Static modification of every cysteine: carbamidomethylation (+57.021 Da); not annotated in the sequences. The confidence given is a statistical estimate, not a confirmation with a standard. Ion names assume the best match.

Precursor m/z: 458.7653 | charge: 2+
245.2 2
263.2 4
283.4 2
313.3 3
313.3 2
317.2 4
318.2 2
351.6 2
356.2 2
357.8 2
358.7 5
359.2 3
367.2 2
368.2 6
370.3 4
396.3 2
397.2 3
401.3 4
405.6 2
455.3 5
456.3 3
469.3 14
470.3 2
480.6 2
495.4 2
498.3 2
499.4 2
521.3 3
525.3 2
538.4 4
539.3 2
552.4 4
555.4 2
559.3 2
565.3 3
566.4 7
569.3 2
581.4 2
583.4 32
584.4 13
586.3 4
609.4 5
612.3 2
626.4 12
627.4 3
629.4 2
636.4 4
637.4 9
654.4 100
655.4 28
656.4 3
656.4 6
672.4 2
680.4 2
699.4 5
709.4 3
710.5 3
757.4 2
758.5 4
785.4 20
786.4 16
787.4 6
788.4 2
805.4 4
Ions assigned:
263.2: y2 +ML
313.3: b3 +KAL
370.3: b4 +G
469.3: b5 +V
583.4: b6 +N
654.4: b7 +A
785.4: b8 +M
586.3: y6-18
699.4: y7-18
565.3: b6-18
566.4: b6-17
636.4: b7-18
637.4: b7-17
555.4: a6
626.4: a7
470.3: b5 M+1
584.4: b6 M+1
655.4: b7 M+1
ID: KALGVNAML [99%]
Modifications: none | Mass error: -5.6 ppm | Matched intensity: 65% | Source protein: Cellular retinoic acid-binding protein 1 (CRABP1, P29762) | Protein positions: 21-29 | Protein's organism: Homo sapiens | Measured neutral mass: 915.516 Da

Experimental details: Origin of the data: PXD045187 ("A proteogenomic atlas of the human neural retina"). Species: Homo sapiens. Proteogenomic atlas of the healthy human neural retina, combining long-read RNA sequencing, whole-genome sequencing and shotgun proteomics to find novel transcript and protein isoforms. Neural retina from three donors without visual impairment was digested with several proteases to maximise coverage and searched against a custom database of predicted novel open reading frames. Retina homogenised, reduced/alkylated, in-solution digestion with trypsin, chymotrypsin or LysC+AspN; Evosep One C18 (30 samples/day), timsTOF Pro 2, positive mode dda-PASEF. Protein cleavage by chymotrypsin. Acquisition was done on timsTOF Pro 2. Fragments were measured at unit resolution, so match them within 0.5 m/z.